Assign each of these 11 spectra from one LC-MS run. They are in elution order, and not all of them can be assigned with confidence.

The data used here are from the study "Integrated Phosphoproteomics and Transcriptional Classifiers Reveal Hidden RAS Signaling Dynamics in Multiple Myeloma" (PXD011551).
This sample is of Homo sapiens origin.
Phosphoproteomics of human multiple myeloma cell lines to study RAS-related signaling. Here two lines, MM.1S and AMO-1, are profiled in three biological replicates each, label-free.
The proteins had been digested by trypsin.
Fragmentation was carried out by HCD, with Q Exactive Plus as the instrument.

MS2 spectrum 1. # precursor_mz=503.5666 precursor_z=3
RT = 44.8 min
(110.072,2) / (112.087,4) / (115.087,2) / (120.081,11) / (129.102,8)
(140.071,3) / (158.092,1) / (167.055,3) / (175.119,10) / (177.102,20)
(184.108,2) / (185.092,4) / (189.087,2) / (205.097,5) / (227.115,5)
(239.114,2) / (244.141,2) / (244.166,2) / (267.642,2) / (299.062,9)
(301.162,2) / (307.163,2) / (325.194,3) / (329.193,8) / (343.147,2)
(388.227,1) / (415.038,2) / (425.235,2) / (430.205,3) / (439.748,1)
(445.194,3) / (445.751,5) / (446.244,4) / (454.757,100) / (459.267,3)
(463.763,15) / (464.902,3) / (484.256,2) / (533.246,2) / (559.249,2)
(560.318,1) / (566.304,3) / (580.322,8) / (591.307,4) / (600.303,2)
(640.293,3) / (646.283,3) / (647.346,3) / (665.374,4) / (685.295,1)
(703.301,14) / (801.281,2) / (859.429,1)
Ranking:
* QTPRS(ph)PDSTANVR (85%)
Monoisotopic mass: 1507.6780 Da
Error: -0.0 ppm
Matched intensity: 10%
Fragment assignments:
112.09 → R-NH3 immonium
158.09 → y1-NH3
175.12 → y1
388.23 → y3
459.27 → y4
560.32 → y5
591.31 → y11-H3PO4++
640.29 → y11++
647.35 → y6
859.43 → y8

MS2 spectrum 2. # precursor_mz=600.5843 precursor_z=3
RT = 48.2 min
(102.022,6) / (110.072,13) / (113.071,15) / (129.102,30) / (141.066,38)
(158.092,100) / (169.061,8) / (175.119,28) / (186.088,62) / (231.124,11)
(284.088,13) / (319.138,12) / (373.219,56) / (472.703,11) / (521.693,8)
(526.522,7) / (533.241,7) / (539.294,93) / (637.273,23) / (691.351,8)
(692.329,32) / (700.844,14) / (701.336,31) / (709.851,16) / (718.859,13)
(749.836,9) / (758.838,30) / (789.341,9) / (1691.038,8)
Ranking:
* NADSEIKHST(ph)PS(ph)PTR (55%)
* NADSEIKHS(ph)TPS(ph)PTR (35%)
Too few site-determining ions to place the modification firmly.
Fragment assignments, assuming the first:
110.07 → H immonium
158.09 → a2
169.06 → b2-NH3
175.12 → y1
186.09 → b2
284.09 → b3-NH3
319.14 → y5++
373.22 → y3
472.70 → y8-H3PO4++
521.69 → y8++
539.29 → y5-H3PO4
637.27 → y5
701.34 → y12-H3PO4++
758.84 → y13-H3PO4++

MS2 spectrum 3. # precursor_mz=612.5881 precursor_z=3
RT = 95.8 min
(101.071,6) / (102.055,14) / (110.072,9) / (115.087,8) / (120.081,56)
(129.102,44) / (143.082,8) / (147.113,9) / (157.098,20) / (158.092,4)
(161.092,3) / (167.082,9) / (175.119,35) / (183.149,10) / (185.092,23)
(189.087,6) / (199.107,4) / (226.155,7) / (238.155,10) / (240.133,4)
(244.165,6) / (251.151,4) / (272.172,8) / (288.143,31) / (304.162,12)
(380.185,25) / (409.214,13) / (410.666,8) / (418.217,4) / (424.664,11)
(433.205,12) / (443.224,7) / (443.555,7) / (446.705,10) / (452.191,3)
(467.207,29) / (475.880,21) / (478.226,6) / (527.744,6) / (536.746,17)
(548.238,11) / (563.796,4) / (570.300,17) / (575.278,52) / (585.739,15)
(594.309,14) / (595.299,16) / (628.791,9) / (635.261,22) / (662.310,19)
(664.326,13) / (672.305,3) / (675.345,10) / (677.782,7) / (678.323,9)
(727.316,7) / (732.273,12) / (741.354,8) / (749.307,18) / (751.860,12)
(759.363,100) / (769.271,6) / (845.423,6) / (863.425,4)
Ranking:
* TSSKES(ph)S(ph)PIPSPTSDR (45%)
* TSS(ph)KESS(ph)PIPSPTSDR (30%)
* TSS(ph)KES(ph)SPIPSPTSDR (5%)
Too few site-determining ions to place the modification firmly.
Fragment assignments, assuming the first:
102.06 → E immonium
158.09 → y1-NH3
161.09 → a2
175.12 → y1
189.09 → b2
288.14 → y5++
380.19 → y7++
478.23 → y4
575.28 → y5
662.31 → y6
741.35 → y7-H2O
759.36 → y7
769.27 → b7-H3PO4

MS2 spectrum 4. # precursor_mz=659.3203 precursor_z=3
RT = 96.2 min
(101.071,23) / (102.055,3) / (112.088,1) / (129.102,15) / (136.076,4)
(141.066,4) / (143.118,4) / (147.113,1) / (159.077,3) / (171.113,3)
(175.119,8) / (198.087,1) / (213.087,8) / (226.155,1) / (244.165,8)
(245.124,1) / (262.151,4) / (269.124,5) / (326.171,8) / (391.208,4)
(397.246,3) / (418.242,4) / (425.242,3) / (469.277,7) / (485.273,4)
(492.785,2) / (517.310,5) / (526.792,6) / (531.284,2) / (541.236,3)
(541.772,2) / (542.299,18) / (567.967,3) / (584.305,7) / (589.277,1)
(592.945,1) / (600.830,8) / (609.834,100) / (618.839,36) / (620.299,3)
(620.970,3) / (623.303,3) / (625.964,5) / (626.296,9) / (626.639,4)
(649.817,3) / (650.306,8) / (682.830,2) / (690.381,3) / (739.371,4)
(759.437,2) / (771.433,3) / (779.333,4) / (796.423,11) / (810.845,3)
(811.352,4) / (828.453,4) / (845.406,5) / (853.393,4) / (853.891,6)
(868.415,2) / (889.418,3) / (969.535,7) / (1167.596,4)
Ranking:
* ASQPDLVDT(ph)PTSSKPQPK (99%)
Monoisotopic mass: 1974.9300 Da
Error: +4.6 ppm
Matched intensity: 28%
Fragment assignments:
101.07 → Q immonium
129.10 → y1-H2O
141.07 → b2-H2O
147.11 → y1
159.08 → b2
226.16 → y2-H2O
244.17 → y2
269.12 → b3-H2O
469.28 → y4
485.27 → y9++
526.79 → y10-H3PO4++
584.31 → y11-H3PO4++
682.83 → y12++
690.38 → y13-H3PO4++
739.37 → y13++
771.43 → y7
796.42 → y15-H3PO4++
845.41 → y15++
969.54 → y9
1167.60 → y11-H3PO4

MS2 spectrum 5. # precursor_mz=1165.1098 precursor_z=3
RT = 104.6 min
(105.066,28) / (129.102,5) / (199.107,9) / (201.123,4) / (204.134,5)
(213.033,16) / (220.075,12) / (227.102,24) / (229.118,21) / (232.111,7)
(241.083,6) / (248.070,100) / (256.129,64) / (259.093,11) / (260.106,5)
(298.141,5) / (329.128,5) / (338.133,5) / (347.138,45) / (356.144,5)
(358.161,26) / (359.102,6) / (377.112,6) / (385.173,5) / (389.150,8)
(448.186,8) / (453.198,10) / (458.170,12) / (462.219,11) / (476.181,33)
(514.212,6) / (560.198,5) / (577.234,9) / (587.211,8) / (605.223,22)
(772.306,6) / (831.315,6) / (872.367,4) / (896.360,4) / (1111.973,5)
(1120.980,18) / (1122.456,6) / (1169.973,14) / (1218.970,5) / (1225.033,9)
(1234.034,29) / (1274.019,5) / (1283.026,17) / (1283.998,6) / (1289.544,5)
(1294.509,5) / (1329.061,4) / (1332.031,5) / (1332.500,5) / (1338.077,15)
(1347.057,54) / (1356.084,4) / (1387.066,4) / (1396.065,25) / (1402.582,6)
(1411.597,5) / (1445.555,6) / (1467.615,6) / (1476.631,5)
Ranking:
* SC(cam)VEEPEPEPEAAEGDGDKKGNAEGS(ph)S(ph)DEEGK (90%)
Monoisotopic mass: 3492.3073 Da
Error: +0.1 ppm
Matched intensity: 46%
Fragment assignments:
129.10 → y1-H2O
204.13 → y2
220.08 → a2
248.07 → b2
298.14 → int(PEA)
329.13 → b3-H2O
338.13 → int(EEP-H2O)
347.14 → b3
356.14 → int(EEP)
358.16 → int(VEE)
389.15 → int(C(cam)VE)
448.19 → a4
453.20 → int(EPEP)
458.17 → b4-H2O
462.22 → y4
476.18 → b4
587.21 → b5-H2O
605.22 → b5
831.32 → b7
1169.97 → y23-H3PO4++
1283.03 → b25-H2O++
1396.07 → y27-H3PO4++

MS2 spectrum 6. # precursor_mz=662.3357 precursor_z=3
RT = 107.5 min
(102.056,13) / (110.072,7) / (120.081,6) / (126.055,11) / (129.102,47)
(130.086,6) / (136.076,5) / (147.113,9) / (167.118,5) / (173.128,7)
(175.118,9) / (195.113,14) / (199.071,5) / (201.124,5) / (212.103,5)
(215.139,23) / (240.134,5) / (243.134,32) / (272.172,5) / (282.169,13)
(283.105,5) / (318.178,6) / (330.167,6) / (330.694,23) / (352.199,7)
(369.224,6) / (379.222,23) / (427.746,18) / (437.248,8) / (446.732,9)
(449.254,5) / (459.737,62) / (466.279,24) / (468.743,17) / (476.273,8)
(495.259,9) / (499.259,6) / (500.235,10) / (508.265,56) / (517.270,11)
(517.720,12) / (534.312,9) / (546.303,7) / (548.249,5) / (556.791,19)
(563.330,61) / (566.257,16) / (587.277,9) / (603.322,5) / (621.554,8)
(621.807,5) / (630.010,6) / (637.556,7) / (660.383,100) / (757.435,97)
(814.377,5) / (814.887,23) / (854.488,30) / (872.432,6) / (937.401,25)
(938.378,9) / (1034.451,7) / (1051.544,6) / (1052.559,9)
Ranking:
* LESTS(ph)PKGGPPPPPPPPPR (80%)
* LEST(ph)SPKGGPPPPPPPPPR (15%)
Too few site-determining ions to place the modification firmly.
Fragment assignments, assuming the first:
102.06 → E immonium
167.12 → int(PP-CO)
175.12 → y1
195.11 → int(PP)
212.10 → int(GGP)
215.14 → a2
243.13 → b2
272.17 → y2
282.17 → y5++
330.17 → b3
330.69 → y6++
352.20 → y3-NH3
369.22 → y3
379.22 → y7++
427.75 → y8++
437.25 → int(PKGGP)
449.25 → y4-NH3
466.28 → y4
468.74 → b10-H3PO4++
476.27 → y9++
500.24 → b5-H3PO4
517.27 → b11-H3PO4++
546.30 → y5-NH3
563.33 → y5
566.26 → b11++
660.38 → y6
757.44 → y7
854.49 → y8
937.40 → b9
1034.45 → b10

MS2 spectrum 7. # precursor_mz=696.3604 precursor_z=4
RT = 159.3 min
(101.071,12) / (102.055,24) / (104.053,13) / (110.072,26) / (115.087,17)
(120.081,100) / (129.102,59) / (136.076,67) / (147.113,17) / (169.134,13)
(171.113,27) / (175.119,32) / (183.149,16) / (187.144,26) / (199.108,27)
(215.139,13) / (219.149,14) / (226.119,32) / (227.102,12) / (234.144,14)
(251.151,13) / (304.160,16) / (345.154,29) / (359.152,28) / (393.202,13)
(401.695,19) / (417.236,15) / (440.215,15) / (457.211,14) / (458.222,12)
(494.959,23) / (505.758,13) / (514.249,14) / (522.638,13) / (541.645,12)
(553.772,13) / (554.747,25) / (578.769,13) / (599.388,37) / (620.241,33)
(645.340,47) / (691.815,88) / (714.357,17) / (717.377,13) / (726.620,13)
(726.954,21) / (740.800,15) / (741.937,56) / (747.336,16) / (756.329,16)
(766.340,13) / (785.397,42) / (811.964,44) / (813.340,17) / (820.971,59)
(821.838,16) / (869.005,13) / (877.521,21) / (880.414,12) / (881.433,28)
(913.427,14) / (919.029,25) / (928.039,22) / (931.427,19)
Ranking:
* KASS(ph)PS(ph)PLTIGTPESQRKPSIILSK (55%)
* KAS(ph)S(ph)PSPLTIGTPESQRKPSIILSK (20%)
* KAS(ph)SPS(ph)PLTIGTPESQRKPSIILSK (15%)
Too few site-determining ions to place the modification firmly.
Fragment assignments, assuming the first:
101.07 → Q immonium
102.06 → E immonium
129.10 → y1-H2O
147.11 → y1
234.14 → y2
359.15 → b7-H3PO4++
494.96 → y13+++
620.24 → b6-H3PO4
741.94 → y13++
811.96 → y15-H2O++
820.97 → y15++
869.01 → y16-NH3++
877.52 → y16++
919.03 → y17-H2O++
928.04 → y17++
931.43 → b9-H3PO4

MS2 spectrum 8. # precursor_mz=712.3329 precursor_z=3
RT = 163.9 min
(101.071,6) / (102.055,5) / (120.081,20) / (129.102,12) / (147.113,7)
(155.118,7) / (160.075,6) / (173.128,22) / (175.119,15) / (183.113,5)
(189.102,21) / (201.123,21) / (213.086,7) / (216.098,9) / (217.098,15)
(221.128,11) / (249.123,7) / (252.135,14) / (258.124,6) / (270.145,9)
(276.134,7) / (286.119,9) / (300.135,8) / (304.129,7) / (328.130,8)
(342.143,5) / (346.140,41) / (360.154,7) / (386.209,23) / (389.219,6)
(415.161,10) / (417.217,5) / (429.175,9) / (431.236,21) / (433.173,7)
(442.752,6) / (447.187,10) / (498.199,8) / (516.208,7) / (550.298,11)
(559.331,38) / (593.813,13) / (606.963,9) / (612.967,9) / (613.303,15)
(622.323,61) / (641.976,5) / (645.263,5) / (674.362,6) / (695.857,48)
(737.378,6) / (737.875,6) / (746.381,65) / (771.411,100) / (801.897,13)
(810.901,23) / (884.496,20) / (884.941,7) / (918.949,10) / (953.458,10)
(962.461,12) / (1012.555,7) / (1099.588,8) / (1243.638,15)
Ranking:
* ISS(ph)FETFGSSQLPDKGAQR (90%)
Monoisotopic mass: 2133.9732 Da
Error: +1.7 ppm
Matched intensity: 69%
Fragment assignments:
101.07 → Q immonium
102.06 → E immonium
120.08 → F immonium
173.13 → a2
175.12 → y1
183.11 → b2-H2O
201.12 → b2
213.09 → int(PD)
216.10 → int(SQ)
221.13 → int(TF-CO)
249.12 → int(TF)
270.15 → b3-H3PO4
360.15 → int(GSSQ)
386.21 → y7++
417.22 → b4-H3PO4
431.24 → y4
442.75 → y8++
550.30 → y10++
559.33 → y5
593.81 → y11++
622.32 → y12++
674.36 → y6
695.86 → y13++
737.38 → y14-H2O++
737.88 → y14-NH3++
746.38 → y14++
771.41 → y7
801.90 → y15-H2O++
810.90 → y15++
884.50 → y8
918.95 → y17-H3PO4++
962.46 → y18-H3PO4++
1012.56 → y9
1099.59 → y10
1243.64 → y12

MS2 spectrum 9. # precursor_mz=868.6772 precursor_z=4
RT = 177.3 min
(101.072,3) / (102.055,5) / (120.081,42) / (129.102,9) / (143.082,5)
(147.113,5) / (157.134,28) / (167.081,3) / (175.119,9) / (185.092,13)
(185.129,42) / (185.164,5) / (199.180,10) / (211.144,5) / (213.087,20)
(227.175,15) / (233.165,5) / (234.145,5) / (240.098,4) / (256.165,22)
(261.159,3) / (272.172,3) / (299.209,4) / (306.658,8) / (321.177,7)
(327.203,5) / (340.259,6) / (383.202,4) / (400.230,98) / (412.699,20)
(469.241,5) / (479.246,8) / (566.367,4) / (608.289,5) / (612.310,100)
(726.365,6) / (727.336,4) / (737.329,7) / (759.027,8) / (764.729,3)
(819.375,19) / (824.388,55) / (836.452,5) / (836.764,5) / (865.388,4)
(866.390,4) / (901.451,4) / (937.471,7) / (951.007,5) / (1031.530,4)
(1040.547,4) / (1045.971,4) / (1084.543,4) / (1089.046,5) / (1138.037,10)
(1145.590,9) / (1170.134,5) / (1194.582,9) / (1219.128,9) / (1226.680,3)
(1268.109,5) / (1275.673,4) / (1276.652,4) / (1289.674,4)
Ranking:
* LAAAEETAVS(ph)PRKS(ph)PRPAGPQLFLPDPDPQR (60%)
* LAAAEET(ph)AVSPRKS(ph)PRPAGPQLFLPDPDPQR (15%)
* LAAAEET(ph)AVS(ph)PRKSPRPAGPQLFLPDPDPQR (15%)
Too few site-determining ions to place the modification firmly.
Fragment assignments, assuming the first:
101.07 → Q immonium
102.06 → E immonium
120.08 → F immonium
143.08 → int(AA)
157.13 → a2
175.12 → y1
185.09 → int(PD-CO)
185.13 → b2
211.14 → int(LP)
213.09 → int(PD)
233.17 → int(LF-CO)
256.17 → b3
261.16 → int(LF)
299.21 → a4
306.66 → y5++
327.20 → b4
383.20 → y3-NH3
400.23 → y3
412.70 → y7++
469.24 → y8++
612.31 → y5
727.34 → y6
759.03 → b21+++
824.39 → y7
937.47 → y8
951.01 → y17++
1084.54 → y9
1089.05 → b21-H3PO4++
1138.04 → b21++
1145.59 → b22-H3PO4++
1194.58 → b22++
1219.13 → b23-H3PO4++
1268.11 → b23++
1275.67 → b24-H3PO4++

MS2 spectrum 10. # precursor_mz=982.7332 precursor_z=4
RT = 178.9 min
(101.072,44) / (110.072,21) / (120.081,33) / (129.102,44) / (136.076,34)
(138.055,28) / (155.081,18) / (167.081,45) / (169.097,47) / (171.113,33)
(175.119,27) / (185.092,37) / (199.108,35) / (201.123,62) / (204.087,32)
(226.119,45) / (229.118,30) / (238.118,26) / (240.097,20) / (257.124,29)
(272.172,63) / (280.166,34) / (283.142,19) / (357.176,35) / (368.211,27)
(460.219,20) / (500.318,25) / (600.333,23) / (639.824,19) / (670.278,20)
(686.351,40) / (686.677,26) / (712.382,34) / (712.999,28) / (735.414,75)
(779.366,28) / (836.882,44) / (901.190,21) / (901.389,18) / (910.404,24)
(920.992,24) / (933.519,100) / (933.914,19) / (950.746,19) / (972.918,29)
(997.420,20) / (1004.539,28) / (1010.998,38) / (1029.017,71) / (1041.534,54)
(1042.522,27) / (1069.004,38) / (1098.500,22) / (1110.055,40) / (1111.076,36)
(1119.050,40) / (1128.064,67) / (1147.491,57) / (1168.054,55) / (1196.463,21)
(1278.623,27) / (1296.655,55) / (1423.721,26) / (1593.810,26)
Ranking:
* DLQQSIAREPSAPSIPTPAYQSS(ph)PAGGHAPTPPTPAPR (25%)
* DLQQSIAREPSAPSIPT(ph)PAYQSSPAGGHAPTPPTPAPR (25%)
* DLQQSIAREPSAPS(ph)IPTPAYQSSPAGGHAPTPPTPAPR (10%)
* DLQQSIAREPSAPSIPTPAY(ph)QSSPAGGHAPTPPTPAPR (10%)
Too few site-determining ions to place the modification firmly.
Fragment assignments, assuming the first:
101.07 → Q immonium
110.07 → H immonium
136.08 → Y immonium
167.08 → int(PS-H2O)
169.10 → int(AP)
171.11 → int(PT-CO)
175.12 → y1
185.09 → int(PS)
199.11 → int(PT)
201.12 → a2
226.12 → int(PAG)
229.12 → b2
257.12 → int(QQ)
272.17 → y2
283.14 → int(PAGG)
357.18 → b3
368.21 → y7++
460.22 → int(PAYQ)
639.82 → b12-H2O++
712.38 → y15++
713.00 → y21+++
735.41 → y7
933.52 → y9
1041.53 → b9
1069.00 → y21++
1119.05 → y23-H3PO4++
1168.05 → y23++
1296.66 → b12
1593.81 → b15

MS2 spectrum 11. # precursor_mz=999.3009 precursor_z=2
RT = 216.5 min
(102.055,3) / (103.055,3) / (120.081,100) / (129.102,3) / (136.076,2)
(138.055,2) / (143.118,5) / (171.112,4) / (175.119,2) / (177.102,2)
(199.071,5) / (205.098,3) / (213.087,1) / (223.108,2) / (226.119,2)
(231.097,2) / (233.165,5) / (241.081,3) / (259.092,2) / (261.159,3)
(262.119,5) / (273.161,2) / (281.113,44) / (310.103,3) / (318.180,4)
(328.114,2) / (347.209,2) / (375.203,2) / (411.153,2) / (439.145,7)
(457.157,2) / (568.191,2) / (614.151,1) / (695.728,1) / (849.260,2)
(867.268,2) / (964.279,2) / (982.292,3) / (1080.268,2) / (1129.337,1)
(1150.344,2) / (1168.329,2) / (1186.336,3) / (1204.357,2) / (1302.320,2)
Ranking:
* EES(ph)EES(ph)DDDM(ox)GFGLFD (90%)
Monoisotopic mass: 1996.5846 Da
Error: +1.3 ppm
Matched intensity: 75%
Fragment assignments:
102.06 → a1
120.08 → F immonium
143.12 → int(GL-CO)
171.11 → int(GL)
177.10 → int(GF-CO)
205.10 → int(GF)
231.10 → a2
233.17 → int(LF-CO)
241.08 → b2-H2O
259.09 → b2
261.16 → int(LF)
262.12 → int(GFG)
281.11 → y2
318.18 → int(FGL)
328.11 → b3-H3PO4
375.20 → int(GFGL)
457.16 → b4-H3PO4
1302.32 → b11-H3PO4